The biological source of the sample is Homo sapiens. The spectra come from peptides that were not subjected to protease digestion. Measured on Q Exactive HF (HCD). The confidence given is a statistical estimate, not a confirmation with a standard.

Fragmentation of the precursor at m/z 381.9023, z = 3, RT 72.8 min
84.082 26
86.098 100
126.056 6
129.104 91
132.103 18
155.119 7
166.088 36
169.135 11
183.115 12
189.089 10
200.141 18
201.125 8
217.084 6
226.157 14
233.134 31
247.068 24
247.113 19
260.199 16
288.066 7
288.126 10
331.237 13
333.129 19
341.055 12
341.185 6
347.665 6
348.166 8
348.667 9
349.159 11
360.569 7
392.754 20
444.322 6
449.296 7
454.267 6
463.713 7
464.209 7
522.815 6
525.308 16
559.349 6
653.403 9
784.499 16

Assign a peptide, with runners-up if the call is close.
VM[Oxidation]LPKDIAKL 99%

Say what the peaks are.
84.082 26 imm(K-NH3)
86.098 100 imm(L/I)
126.056 6 unassigned
129.104 91 unassigned
132.103 18 y1
155.119 7 unassigned
166.088 36 unassigned
169.135 11 unassigned
183.115 12 b2-CH4SO
189.089 10 unassigned
200.141 18 unassigned
201.125 8 unassigned
217.084 6 unassigned
226.157 14 unassigned
233.134 31 unassigned
247.068 24 unassigned
247.113 19 b2
260.199 16 y2
288.066 7 unassigned
288.126 10 unassigned
331.237 13 y3
333.129 19 unassigned
341.055 12 unassigned
341.185 6 internal PKD
347.665 6 unassigned
348.166 8 unassigned
348.667 9 unassigned
349.159 11 unassigned
360.569 7 p-CH4SO+++
392.754 20 y7++
444.322 6 y4
449.296 7 y8++
454.267 6 internal LPKD
463.713 7 unassigned
464.209 7 unassigned
522.815 6 y9++
525.308 16 internal PKDIA
559.349 6 y5
653.403 9 internal PKDIAK
784.499 16 y7

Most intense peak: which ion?
The annotation at m/z 86.098 is imm(L/I), which stands for the immonium ion of leucine or isoleucine.

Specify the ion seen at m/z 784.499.
That's y7 at m/z 784.499, in other words the last 7 residues (PKDIAKL), charge 1+.

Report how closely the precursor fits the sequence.
Theory gives m/z 381.8984; the error is then +10.3 ppm.